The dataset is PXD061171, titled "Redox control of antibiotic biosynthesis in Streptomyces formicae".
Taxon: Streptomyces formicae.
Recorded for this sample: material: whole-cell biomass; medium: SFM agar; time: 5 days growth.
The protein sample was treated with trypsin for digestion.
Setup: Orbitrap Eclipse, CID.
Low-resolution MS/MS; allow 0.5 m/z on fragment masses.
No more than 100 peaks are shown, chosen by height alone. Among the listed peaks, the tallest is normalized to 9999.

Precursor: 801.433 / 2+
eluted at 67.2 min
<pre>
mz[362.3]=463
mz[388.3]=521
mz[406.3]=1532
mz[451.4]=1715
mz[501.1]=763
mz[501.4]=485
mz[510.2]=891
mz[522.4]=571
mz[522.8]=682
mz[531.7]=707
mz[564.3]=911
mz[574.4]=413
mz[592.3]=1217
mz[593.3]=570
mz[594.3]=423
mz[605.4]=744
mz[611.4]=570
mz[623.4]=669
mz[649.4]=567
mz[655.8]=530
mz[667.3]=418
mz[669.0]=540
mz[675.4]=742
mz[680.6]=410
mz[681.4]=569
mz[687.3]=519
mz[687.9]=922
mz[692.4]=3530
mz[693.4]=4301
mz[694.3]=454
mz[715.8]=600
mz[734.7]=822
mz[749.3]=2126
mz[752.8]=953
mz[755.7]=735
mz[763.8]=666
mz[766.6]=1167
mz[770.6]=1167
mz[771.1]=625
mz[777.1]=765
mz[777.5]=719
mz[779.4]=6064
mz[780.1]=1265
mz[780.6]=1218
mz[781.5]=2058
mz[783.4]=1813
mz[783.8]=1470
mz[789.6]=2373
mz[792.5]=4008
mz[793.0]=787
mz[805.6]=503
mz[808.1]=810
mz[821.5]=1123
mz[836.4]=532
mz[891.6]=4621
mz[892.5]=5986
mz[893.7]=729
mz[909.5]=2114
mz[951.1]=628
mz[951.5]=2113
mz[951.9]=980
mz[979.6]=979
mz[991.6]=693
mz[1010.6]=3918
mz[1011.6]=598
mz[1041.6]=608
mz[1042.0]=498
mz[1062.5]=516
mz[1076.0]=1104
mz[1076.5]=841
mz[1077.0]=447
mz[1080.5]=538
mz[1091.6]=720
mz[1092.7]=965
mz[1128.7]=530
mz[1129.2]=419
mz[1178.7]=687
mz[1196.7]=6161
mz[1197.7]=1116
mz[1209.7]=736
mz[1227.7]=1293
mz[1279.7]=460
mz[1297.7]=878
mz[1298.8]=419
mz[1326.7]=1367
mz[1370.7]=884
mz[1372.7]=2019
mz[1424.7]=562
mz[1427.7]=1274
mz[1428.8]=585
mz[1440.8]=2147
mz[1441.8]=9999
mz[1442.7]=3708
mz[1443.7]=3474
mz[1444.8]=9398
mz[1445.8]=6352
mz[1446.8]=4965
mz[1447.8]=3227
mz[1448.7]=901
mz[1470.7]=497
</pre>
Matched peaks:
m/z 522.4: y4+
m/z 623.4: y5+
m/z 781.5: y7+
m/z 909.5: y8+
m/z 1010.6: y9+
m/z 1196.7: y10+
m/z 406.3: b1+
m/z 592.3: b2+
m/z 693.4: b3+
m/z 821.5: b4+
m/z 979.6: b6+
m/z 1080.5: b7+
m/z 1227.7: b8+
m/z 1326.7: b9+
m/z 1427.7: b10+
m/z 605.4: y5-H2O+
m/z 1178.7: y10-H2O+
m/z 574.4: b2-H2O+
m/z 675.4: b3-H2O+
m/z 1062.5: b7-H2O+
m/z 1209.7: b8-H2O+
m/z 564.3: a2+
m/z 792.5: precursor-H2O++
m/z 593.3: b2+ isotope
m/z 694.3: b3+ isotope
m/z 1011.6: y9+ isotope
m/z 1197.7: y10+ isotope
m/z 1428.8: b10+ isotope
Best candidate: [TMTpro]-TWTQGTTFVTR
Chance of being right: 99%
Intensity explained: 27%
From protein: NADH-quinone oxidoreductase subunit D (nuoD, A0A291QDT1)
Taxon: Streptomyces formicae
Neutral mass: 1600.851 Da
Order taken from the database: G5-T6